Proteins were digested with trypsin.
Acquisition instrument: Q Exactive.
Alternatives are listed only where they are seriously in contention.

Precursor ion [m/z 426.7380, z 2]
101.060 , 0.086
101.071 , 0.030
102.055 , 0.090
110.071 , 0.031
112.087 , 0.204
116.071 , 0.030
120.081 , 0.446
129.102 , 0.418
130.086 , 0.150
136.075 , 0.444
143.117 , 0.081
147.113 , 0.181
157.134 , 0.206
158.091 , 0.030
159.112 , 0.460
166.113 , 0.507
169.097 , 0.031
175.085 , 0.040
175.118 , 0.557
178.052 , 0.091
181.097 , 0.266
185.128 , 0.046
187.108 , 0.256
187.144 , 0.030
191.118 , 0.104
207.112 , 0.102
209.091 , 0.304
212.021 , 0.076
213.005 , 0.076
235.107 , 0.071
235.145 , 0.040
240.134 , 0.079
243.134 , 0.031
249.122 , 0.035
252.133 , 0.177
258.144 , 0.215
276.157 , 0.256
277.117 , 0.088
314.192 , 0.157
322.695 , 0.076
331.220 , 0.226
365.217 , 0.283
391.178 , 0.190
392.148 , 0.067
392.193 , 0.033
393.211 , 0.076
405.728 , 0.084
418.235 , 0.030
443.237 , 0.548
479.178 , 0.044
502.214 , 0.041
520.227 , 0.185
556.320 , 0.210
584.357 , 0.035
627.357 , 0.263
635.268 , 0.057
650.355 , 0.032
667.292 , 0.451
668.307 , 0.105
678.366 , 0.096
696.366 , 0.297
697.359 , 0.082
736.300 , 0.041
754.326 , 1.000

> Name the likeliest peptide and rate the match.
(-17.03)-QPALERR (95%)

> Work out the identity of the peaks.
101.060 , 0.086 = none
101.071 , 0.030 = immonium Q
102.055 , 0.090 = immonium E
110.071 , 0.031 = none
112.087 , 0.204 = immonium R-NH3
116.071 , 0.030 = none
120.081 , 0.446 = none
129.102 , 0.418 = none
130.086 , 0.150 = none
136.075 , 0.444 = none
143.117 , 0.081 = none
147.113 , 0.181 = none
157.134 , 0.206 = none
158.091 , 0.030 = y1-NH3
159.112 , 0.460 = none
166.113 , 0.507 = none
169.097 , 0.031 = none
175.085 , 0.040 = none
175.118 , 0.557 = y1
178.052 , 0.091 = none
181.097 , 0.266 = a2
185.128 , 0.046 = none
187.108 , 0.256 = none
187.144 , 0.030 = none
191.118 , 0.104 = none
207.112 , 0.102 = none
209.091 , 0.304 = b2
212.021 , 0.076 = none
213.005 , 0.076 = none
235.107 , 0.071 = none
235.145 , 0.040 = none
240.134 , 0.079 = none
243.134 , 0.031 = none
249.122 , 0.035 = none
252.133 , 0.177 = a3
258.144 , 0.215 = none
276.157 , 0.256 = none
277.117 , 0.088 = none
314.192 , 0.157 = y2-NH3
322.695 , 0.076 = y5(2+)
331.220 , 0.226 = y2
365.217 , 0.283 = a4
391.178 , 0.190 = none
392.148 , 0.067 = none
392.193 , 0.033 = none
393.211 , 0.076 = b4
405.728 , 0.084 = none
418.235 , 0.030 = none
443.237 , 0.548 = y3-NH3
479.178 , 0.044 = none
502.214 , 0.041 = none
520.227 , 0.185 = none
556.320 , 0.210 = y4-NH3
584.357 , 0.035 = none
627.357 , 0.263 = y5-NH3
635.268 , 0.057 = none
650.355 , 0.032 = none
667.292 , 0.451 = none
668.307 , 0.105 = none
678.366 , 0.096 = none
696.366 , 0.297 = none
697.359 , 0.082 = none
736.300 , 0.041 = none
754.326 , 1.000 = none

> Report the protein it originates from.
Protein YxeE (yxeE, P54944), residues 40 to 46.

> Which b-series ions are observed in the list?
b2 and b4.